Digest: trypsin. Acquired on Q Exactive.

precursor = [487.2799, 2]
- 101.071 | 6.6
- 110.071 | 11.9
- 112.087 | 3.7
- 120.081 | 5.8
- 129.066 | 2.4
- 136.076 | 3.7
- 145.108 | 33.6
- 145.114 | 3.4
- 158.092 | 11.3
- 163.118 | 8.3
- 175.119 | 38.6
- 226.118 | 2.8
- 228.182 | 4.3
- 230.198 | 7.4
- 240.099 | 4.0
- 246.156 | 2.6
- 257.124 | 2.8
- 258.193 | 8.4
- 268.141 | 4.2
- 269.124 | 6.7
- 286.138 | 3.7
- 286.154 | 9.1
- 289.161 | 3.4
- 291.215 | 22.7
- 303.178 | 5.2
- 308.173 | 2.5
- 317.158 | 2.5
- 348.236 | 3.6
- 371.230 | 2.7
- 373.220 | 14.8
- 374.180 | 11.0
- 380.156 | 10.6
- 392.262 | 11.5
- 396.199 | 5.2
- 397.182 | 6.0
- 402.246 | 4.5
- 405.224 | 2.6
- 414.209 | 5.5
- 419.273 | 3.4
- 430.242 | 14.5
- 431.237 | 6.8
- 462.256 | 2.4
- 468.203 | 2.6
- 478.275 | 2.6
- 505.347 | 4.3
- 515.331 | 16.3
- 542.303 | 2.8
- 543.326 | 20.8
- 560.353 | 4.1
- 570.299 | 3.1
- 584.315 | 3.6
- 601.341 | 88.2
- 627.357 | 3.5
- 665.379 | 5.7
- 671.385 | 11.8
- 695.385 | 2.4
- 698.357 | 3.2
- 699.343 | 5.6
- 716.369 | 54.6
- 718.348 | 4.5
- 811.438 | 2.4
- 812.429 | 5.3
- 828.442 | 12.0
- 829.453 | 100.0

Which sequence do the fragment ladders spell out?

Precursor m/z 487.2799, charge 2+, neutral mass 972.545 Da.

y series | from C-terminus | start H2O + H+ (19.018):
y1 175.119: +156.101 = R
y2 303.178: +128.059 = Q
y3 431.237: +128.059 = Q
y5 601.341: +170.104 = possibly A + V, or G + L/I
y6 716.369: +115.028 = D
From the last y ion to the whole peptide (MH+): 257.18 = L/I with the terminal +144.10

The b ions, taken from the N-terminus, build up from a proton (1.007):
b1 258.193: +257.186 = L/I with the terminal +144.10
b2 373.220: +115.027 = D
b3 430.242: +57.022 = G
b4 543.326: +113.084 = L/I
b5 671.385: +128.059 = Q
From the final b ion to the whole peptide (MH+ minus water): 284.16 = possibly Q + R

For the matched peptide, (itraq4)-LDGLQQR, the calculated mass is 972.547 Da. The mass differences alone cannot distinguish L from I.

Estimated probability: 0.99
Labelled peaks: 175.12: y1 | 303.18: y2 | 431.24: y3 | 601.34: y5 | 716.37: y6 | 258.19: b1 | 373.22: b2 | 430.24: b3 | 543.33: b4 | 671.39: b5 | 158.09: y1-NH3 | 286.15: y2-NH3 | 414.21: y3-NH3 | 584.32: y5-NH3 | 698.36: y6-H2O | 699.34: y6-NH3 | 230.20: a1 | 402.25: a3 | 515.33: a4 | 478.28: prec-H2O++ | 257.12: internal QQ | 286.14: internal DGL | 101.07: Q immonium | 112.09: R-NH3 immonium | 145.11: intact tag